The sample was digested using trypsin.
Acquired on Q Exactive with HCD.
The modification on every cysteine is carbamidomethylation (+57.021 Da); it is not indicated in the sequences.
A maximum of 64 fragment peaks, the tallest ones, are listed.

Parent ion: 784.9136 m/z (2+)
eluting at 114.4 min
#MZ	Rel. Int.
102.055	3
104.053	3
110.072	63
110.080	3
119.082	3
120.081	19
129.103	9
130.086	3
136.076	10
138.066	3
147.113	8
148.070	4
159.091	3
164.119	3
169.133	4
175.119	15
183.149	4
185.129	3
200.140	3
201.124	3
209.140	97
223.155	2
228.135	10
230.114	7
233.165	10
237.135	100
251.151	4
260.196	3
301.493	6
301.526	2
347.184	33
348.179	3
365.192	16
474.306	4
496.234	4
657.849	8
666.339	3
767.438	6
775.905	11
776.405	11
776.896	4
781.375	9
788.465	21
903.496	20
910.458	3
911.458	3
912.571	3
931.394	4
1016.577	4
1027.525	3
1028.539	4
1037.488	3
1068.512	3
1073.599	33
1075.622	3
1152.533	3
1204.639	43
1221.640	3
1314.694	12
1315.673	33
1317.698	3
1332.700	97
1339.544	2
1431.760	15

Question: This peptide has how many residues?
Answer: 14 residues in total.

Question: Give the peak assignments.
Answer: y1 (175.12) | y4 (474.31) | y7 (788.47) | y8 (903.50) | y9 (1016.58) | y10 (1073.60) | y11 (1204.64) | y12 (1332.70) | y13 (1431.76) | b2 (237.14) | b3 (365.19) | b4 (496.23) | b6 (666.34) | b7 (781.38) | y12-H2O (1314.69) | y12-NH3 (1315.67) | y12-H2O(2+) (657.85) | b3-H2O (347.18) | a2 (209.14) | precursor-H2O(2+) (775.91) | precursor-NH3(2+) (776.41) | int. VQ-CO (200.14) | int. IS (201.12) | int. VQ (228.14) | immonium M (104.05) | immonium H (110.07)

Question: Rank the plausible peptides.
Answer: HVQMGLDSNISLVR
Estimated probability: 99%

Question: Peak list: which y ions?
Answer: y1, y4, y7, y8, y9, y10, y11, y12 and y13.

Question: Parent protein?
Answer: BOS complex subunit TMEM147 (TMEM147, A0A8V0X6N4, Gallus gallus), residues 115 to 128.

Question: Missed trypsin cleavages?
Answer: Count: 0.

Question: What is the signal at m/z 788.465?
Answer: m/z 788.465 corresponds to y7, i.e. the last 7 residues (SNISLVR), charge 1+.